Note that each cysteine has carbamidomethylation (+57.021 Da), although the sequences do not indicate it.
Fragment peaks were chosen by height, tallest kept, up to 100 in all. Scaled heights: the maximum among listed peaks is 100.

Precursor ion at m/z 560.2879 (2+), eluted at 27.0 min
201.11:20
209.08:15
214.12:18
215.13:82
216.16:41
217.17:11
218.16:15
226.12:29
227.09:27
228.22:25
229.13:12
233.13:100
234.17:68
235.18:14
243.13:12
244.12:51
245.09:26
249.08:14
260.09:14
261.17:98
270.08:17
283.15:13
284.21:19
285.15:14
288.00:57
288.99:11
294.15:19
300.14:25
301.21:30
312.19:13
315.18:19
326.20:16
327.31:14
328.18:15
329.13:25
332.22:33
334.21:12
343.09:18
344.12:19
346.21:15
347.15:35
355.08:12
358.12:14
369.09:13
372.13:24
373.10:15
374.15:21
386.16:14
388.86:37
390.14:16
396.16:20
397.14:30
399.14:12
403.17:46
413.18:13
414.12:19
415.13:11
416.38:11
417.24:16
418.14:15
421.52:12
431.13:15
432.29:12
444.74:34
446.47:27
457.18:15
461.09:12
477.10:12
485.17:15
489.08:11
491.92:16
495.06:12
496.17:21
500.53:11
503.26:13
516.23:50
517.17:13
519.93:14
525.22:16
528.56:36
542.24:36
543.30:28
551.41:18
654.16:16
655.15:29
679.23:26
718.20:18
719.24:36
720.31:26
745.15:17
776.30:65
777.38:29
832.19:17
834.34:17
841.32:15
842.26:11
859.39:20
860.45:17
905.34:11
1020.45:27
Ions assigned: y2 +NK = 261.17, y3 +A = 332.22, y4 +A = 403.17, y5 +L = 516.23, y6 +Y = 679.23, y7 +P = 776.30, y7(2+) = 388.86, y8 +E = 905.34, y9 +D = 1020.45, b2 +VD = 215.13, b3 +E = 344.12, b8 = 859.39, y2-18 = 243.13, b8-18 = 841.32, a4 = 413.18, prec-18(2+) = 551.41, y5 isotope = 517.17, y7 isotope = 777.38
Candidate peptides: {"VDEPYLAANK": 0.99}
Modifications: none
Molecular formula: C50H78N12O17
Mass error: +0.4 ppm
Intensity explained: 26%
Backbone bonds with an ion: 8 of 9
Species: Bacillus subtilis
Stretches of unproven order: N9-K10

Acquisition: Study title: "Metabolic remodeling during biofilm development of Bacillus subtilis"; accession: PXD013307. Organism(s): Bacillus subtilis subsp. subtilis NCIB 3610 = ATCC 6051 = DSM 10. Recorded for this sample: strain: NCIB 3610; material: pellicle biofilm cells; time: 28 h. The peptides result from digestion with trypsin. The method of fragmentation was HCD. Fragment tolerance: 0.5 m/z.